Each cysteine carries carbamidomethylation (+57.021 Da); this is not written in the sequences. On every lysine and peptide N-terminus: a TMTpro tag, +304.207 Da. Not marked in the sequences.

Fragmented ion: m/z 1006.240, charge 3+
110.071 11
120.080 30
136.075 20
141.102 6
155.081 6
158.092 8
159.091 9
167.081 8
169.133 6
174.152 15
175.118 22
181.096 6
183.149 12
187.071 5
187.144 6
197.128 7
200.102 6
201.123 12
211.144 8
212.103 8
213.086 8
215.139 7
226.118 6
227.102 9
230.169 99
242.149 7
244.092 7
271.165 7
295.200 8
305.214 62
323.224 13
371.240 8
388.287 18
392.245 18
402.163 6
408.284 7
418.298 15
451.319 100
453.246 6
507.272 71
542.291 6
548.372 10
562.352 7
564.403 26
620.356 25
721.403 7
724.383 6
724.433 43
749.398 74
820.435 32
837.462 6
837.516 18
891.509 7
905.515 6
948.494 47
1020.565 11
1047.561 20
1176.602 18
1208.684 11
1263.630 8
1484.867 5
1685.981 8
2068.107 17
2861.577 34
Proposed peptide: SDLEAQVESLKEELLCLK (confidence 0.60); or SDLEAQVESLKEELICLK (confidence 0.40)
Annotation (top candidate): 200.10: int. AQ, 201.12: int. SL, 305.21: cleaved tag, 392.25: b1, 451.32: y1, 507.27: b2, 562.35: int. KE, 564.40: y2, 620.36: b3, 721.40: a4, 724.43: y3, 749.40: b4, 820.44: b5, 837.52: y4, 948.49: b6, 1047.56: b7, 1176.60: b8, 1208.68: y7, 1263.63: b9

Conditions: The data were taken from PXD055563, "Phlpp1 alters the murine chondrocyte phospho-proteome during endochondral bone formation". The sample was prepared from Mus musculus. Sample details: material: chondrocytes; extract: total protein (unenriched); fraction: 09. Enzyme used for proteolysis: trypsin. Analysis was carried out on Orbitrap Fusion Lumos.